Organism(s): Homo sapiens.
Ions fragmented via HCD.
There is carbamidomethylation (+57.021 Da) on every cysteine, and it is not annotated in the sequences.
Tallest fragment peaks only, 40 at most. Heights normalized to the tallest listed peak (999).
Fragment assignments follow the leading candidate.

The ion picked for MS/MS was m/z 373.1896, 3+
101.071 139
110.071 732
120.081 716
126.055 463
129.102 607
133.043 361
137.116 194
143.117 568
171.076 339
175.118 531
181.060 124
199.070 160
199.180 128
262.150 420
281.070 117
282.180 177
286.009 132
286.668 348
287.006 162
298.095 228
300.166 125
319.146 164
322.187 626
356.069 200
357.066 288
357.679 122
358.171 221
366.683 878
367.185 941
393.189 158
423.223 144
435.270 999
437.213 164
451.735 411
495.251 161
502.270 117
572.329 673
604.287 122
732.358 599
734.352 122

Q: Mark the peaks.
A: 101.071 [a1]; 110.071 [Imm-H]; 120.081 [Imm-F]; 133.043 [Imm-C(cam)]; 175.118 [y1]; 199.070 [b2-NH3]; 286.668 [y4^2+]; 298.095 [int CH]; 322.187 [y2]; 358.171 [y5-NH3^2+]; 366.683 [y5^2+]; 367.185 [precursor-H2O^3+]; 423.223 [y6^2+]; 435.270 [y3]; 451.735 [y7^2+]; 495.251 [y8^2+]; 572.329 [y4]; 732.358 [y5]

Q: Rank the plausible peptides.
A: QSGICHLFR [99%]